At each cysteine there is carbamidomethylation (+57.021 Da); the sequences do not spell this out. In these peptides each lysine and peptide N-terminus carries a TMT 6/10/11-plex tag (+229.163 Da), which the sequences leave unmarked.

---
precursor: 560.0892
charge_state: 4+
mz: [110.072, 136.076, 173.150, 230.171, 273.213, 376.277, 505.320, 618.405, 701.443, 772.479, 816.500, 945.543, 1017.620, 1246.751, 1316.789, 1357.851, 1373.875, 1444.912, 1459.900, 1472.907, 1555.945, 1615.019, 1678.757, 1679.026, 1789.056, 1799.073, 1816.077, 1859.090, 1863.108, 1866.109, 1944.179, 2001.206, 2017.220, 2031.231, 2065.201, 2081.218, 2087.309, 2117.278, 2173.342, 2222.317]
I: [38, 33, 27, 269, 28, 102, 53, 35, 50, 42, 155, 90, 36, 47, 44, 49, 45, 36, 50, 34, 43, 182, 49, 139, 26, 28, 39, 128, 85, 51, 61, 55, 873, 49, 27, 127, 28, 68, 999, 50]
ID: NKDEVKAM[Oxidation]IEK, 90%
PTMs: oxidation on M8
Calculated mass: 2236.3272 Da
Cleavages seen: 7 of 10
Taxon: Homo sapiens
Measured neutral mass: 2236.328 Da
Residues the ladder does not order: N1-D3, V5-K6
Annotation:
mz,ion
376.277,y1
505.320,y2
618.405,y3
816.500,b3
945.543,b4
701.443,b6++
1472.907,b7
772.479,y5-CH4SO
1357.851,y8-CH4SO
1555.945,b8-CH4SO
1444.912,a7
230.171,whole tag

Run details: The material is from Homo sapiens. Sample conditions: strain: iPSC line with NKX2-1 GFP and SFTPC tdTomato reporters; material: iPSC-derived alveolar epithelial type 2 cells; genotype: doxycycline-inducible KRAS G12D in AAVS1; extract: whole proteome; tmt mix: doxycycline vs vehicle. Proteolytic enzyme: trypsin. Recorded on Q Exactive HF-X. Processing: isotope clusters collapsed and converted to charge 1; other peaks left as measured.